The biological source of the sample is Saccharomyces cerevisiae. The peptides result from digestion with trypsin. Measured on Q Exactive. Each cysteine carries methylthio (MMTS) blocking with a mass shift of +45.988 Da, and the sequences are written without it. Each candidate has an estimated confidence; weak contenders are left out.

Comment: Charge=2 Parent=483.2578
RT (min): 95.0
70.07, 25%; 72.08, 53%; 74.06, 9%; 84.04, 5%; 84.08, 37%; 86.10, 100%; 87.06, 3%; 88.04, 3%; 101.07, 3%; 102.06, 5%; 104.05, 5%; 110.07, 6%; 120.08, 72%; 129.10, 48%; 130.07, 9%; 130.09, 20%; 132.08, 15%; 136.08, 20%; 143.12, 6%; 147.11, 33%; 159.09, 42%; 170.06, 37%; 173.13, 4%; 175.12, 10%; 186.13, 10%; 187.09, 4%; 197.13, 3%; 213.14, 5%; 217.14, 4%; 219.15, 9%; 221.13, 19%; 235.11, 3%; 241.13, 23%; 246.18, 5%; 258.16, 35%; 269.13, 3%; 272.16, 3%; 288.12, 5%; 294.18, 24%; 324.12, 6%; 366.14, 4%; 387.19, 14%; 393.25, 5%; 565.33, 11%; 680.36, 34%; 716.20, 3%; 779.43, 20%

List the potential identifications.
1. WVDTAVFK - almost certain, 99%

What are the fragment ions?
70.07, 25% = ?; 72.08, 53% = V immonium; 74.06, 9% = T immonium; 84.04, 5% = ?; 84.08, 37% = K-NH3 immonium; 86.10, 100% = ?; 87.06, 3% = ?; 88.04, 3% = D immonium; 101.07, 3% = ?; 102.06, 5% = ?; 104.05, 5% = ?; 110.07, 6% = ?; 120.08, 72% = F immonium; 129.10, 48% = y1-H2O; 130.07, 9% = ?; 130.09, 20% = y1-NH3; 132.08, 15% = ?; 136.08, 20% = ?; 143.12, 6% = ?; 147.11, 33% = y1; 159.09, 42% = W immonium; 170.06, 37% = ?; 173.13, 4% = ?; 175.12, 10% = ?; 186.13, 10% = ?; 187.09, 4% = ?; 197.13, 3% = ?; 213.14, 5% = ?; 217.14, 4% = ?; 219.15, 9% = ?; 221.13, 19% = ?; 235.11, 3% = ?; 241.13, 23% = ?; 246.18, 5% = ?; 258.16, 35% = a2; 269.13, 3% = ?; 272.16, 3% = int(TAV); 288.12, 5% = int(DTA); 294.18, 24% = y2; 324.12, 6% = ?; 366.14, 4% = ?; 387.19, 14% = int(VDTA); 393.25, 5% = y3; 565.33, 11% = y5; 680.36, 34% = y6; 716.20, 3% = ?; 779.43, 20% = y7

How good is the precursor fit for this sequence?
theoretical_mz=483.2582; error=-0.8 ppm.

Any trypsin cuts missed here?
It has none.

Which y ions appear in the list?
y1, y2, y3, y5, y6 and y7.